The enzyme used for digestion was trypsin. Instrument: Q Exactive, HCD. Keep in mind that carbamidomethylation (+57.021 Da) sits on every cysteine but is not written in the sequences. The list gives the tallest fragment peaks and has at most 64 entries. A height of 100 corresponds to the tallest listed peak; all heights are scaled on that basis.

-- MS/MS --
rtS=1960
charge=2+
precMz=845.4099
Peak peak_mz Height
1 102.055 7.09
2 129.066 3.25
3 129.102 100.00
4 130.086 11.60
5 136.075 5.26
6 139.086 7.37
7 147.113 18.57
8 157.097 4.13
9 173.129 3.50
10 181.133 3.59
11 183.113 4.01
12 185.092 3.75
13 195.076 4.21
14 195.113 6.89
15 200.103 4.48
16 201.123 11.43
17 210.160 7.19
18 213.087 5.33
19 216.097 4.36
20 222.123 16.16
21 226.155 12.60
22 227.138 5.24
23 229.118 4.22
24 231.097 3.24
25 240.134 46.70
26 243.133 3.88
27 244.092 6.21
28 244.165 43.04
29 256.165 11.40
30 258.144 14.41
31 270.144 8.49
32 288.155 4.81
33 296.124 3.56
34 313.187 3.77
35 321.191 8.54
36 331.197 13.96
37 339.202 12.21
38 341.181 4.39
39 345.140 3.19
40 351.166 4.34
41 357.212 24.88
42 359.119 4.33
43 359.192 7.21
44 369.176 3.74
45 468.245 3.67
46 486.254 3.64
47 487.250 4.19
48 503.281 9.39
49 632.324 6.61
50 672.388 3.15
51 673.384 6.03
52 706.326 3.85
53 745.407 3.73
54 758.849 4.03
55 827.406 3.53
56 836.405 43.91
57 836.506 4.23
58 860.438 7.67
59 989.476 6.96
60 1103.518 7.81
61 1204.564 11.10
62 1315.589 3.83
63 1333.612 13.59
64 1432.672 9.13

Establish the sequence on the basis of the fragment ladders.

The 2+ precursor at m/z 845.4099 corresponds to a neutral mass of 1688.805 Da.

y series, reading in from the C-terminus, initial value water plus a proton (19.018):
y1 147.113: +128.095 = K
y2 244.165: +97.052 = P
y3 331.197: +87.032 = S
y5 503.281: +172.084 = possibly A + T (order not shown)
y6 632.324: +129.043 = E
y7 745.407: +113.083 = L/I
y8 860.438: +115.031 = D
y9 989.476: +129.038 = E
y10 1103.518: +114.042 = N
y11 1204.564: +101.046 = T
y12 1333.612: +129.048 = E
y13 1432.672: +99.060 = V
Subtract the last y ion from the whole peptide (MH+): 257.14 = possibly E + K, or R + T (order not shown)

Reading the b ions from the N-terminus, with a proton (1.007) as the start:
b2 258.144: +257.137 = possibly E + K, or R + T (order not shown)
b3 357.212: +99.068 = V
b4 486.254: +129.042 = E

So far the sequence reads <257.137>VETNEDLE<172.084>SPK, with masses in place of the unread parts. Leu and Ile weigh the same, so both are written L.

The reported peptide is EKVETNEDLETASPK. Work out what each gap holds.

EK accounts for the 257.137 gap (calc. 257.138).
TA accounts for the 172.084 gap (calc. 172.085).
The peptide's calculated mass is 1688.810 Da.

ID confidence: 99%
Fragment matches: 102.055 a1, 129.102 y1-H2O, 130.086 y1-NH3, 147.113 y1, 157.097 int. SP-CO, 185.092 int. SP, 201.123 int. VE-CO, 213.087 int. ET-H2O, 216.097 int. TN, 226.155 y2-H2O, 227.138 y2-NH3, 229.118 int. VE, 231.097 int. ET, 240.134 b2-H2O, 243.133 int. LE, 244.092 int. NE, 244.165 y2, 258.144 b2, 313.187 y3-H2O, 331.197 y3, 339.202 b3-H2O, 345.140 int. ETN, 357.212 b3, 359.119 int. NED, 468.245 b4-H2O, 486.254 b4, 503.281 y5, 632.324 y6, 745.407 y7, 836.405 precursor-H2O++, 860.438 y8, 989.476 y9, 1103.518 y10, 1204.564 y11, 1315.589 y12-H2O, 1333.612 y12, 1432.672 y13